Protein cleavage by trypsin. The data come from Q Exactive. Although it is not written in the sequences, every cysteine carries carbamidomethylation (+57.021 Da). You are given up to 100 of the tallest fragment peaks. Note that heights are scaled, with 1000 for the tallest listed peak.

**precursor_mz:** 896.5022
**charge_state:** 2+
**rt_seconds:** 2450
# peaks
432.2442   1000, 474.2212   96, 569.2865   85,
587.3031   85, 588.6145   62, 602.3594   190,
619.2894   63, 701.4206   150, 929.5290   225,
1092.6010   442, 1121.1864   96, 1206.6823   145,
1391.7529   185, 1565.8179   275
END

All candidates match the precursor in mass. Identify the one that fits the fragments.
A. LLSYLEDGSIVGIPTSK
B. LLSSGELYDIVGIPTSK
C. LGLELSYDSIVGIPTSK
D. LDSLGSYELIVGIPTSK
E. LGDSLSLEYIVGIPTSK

(B)
Matching the b and y ions to the spectrum gives 4 for A, 8 for B, 3 for C, 3 for D and 3 for E.

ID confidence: 90%
Ions assigned: 432.2442 y_4 | 1092.6010 y_10 | 1565.8179 y_15 | 929.5290 y_9 | 602.3594 y_6 | 1391.7529 y_13 | 701.4206 y_7 | 587.3031 b_6 | 569.2865 b_6-18